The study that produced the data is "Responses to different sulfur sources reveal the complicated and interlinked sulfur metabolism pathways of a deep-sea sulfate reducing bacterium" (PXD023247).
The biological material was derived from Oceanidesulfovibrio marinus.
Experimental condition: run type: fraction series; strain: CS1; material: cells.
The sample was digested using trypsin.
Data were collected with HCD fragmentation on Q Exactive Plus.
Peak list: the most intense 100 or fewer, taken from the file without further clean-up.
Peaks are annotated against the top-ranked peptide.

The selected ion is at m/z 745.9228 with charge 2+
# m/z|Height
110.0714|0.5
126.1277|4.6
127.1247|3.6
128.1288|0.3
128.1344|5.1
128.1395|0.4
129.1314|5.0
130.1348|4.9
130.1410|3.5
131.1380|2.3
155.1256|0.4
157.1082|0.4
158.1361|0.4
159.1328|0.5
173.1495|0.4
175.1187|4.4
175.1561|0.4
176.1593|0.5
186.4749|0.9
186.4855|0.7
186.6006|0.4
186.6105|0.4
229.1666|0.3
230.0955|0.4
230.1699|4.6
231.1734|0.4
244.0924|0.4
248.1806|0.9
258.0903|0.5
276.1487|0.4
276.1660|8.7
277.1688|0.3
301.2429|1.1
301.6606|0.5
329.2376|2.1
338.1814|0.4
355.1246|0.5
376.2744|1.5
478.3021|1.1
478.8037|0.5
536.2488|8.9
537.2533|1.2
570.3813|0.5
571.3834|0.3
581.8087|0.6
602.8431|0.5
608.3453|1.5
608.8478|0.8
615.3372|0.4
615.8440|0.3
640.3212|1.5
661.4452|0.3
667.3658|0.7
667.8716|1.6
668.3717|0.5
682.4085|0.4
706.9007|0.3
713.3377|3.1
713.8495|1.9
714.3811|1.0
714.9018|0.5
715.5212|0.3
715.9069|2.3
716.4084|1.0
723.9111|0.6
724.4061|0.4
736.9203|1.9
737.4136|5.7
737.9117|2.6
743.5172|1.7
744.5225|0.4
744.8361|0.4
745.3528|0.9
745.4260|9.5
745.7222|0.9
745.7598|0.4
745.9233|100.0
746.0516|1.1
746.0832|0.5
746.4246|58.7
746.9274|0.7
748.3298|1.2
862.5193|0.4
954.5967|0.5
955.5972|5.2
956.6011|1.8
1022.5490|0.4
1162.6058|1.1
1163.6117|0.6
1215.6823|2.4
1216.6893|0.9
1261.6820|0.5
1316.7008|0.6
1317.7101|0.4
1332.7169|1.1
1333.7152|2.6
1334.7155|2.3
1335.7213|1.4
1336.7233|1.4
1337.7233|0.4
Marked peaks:
reporter ion	126.1277
reporter ion	127.1247
reporter ion	128.1288
reporter ion	128.1344
reporter ion	128.1395
reporter ion	129.1314
reporter ion	130.1348
reporter ion	130.1410
reporter ion	131.1380
y1-H2O	157.1082
y1	175.1187
cleaved tag	230.1699
cleaved tag iso1	231.1734
y2	276.1660
y2 iso1	277.1688
a1	301.2429
b1	329.2376
b5^2	478.3021
b5^2 iso1	478.8037
y4	536.2488
y4 iso1	537.2533
y8^2	581.8087
b7^2	608.3453
b7^2 iso1	608.8478
a3	715.5212
prec-H2O^2	736.9203
prec-NH3^2	737.4136
prec-NH3^2 iso1	737.9117
b3	743.5172
b3 iso1	744.5225
prec^2	745.9233
prec^2 iso1	746.4246
prec^2 iso2	746.9274
y6	748.3298
b5	955.5972
b5 iso1	956.6011
y8	1162.6058
y8 iso1	1163.6117
b7	1215.6823
b7 iso1	1216.6893
Peptide candidates:
1. [TMT6plex]-VGK[TMT6plex]PDMETR (0.99)
Mods: a TMT 6/10/11-plex tag on the N-terminus and a TMT 6/10/11-plex tag on K3
Formula: C58[13C]8H113N15[15N]2O19S
Calculated monoisotopic mass: 1489.8328 Da
Precursor mass error: -1.2 ppm
Share of listed intensity explained: 82%
Cleavages seen: 5 of 8
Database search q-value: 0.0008
From protein: Elongation factor P (efp, A0A6P1ZJR4)
Protein's organism: Oceanidesulfovibrio marinus
Neutral mass: 1489.831 Da